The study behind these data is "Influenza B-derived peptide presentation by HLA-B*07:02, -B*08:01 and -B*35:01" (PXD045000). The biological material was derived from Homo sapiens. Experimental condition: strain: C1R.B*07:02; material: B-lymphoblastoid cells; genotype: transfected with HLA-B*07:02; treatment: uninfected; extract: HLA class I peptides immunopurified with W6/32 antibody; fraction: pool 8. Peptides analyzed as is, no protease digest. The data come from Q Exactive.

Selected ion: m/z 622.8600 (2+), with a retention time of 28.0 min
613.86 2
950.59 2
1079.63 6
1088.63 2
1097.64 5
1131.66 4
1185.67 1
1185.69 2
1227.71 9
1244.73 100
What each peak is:
613.86  parent-H2O(2+)
950.59  b8
1079.63  b9
Top candidate: RPREAKLVEF (60%)
Observed mass: 1243.705 Da